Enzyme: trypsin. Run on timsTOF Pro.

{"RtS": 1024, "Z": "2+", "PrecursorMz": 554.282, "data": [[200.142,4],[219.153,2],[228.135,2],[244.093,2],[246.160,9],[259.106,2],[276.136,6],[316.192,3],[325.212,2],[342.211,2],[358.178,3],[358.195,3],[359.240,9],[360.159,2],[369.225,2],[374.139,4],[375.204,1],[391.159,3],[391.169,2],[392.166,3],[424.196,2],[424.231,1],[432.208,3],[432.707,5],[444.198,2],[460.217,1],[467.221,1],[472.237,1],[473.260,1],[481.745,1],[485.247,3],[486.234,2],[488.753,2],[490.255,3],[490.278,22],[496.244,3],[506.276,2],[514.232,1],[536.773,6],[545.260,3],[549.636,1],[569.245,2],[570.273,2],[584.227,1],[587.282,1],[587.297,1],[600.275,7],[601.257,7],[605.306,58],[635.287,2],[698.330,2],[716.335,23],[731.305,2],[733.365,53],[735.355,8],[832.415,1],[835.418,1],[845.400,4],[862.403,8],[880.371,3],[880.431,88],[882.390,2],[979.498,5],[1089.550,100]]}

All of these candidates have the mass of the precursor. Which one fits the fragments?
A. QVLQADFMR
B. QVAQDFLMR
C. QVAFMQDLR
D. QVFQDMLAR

Candidate D. Ion types: b and y; matched: 4 for A, 4 for B, 4 for C and 11 for D.

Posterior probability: 0.99
Fragment assignments:
  200.142 a2
  228.135 b2
  244.093 internal-QD
  246.160 y2
  276.136 internal-FQ
  342.211 y3-NH3
  358.178 b3-NH3
  359.240 y3
  360.159 internal-DML
  375.204 b3
  391.159 internal-FQD
  432.208 y7-NH3²⁺
  473.260 y4-NH3
  481.745 y8-NH3²⁺
  485.247 b4-H2O
  486.234 b4-NH3
  490.255 y8²⁺
  490.278 y4
  587.297 y5-H2O
  600.275 b5-H2O
  601.257 b5-NH3
  605.306 y5
  716.335 y6-NH3
  731.305 b6-H2O
  733.365 y6
  845.400 b7-NH3
  862.403 b7
  880.431 y7
  979.498 y8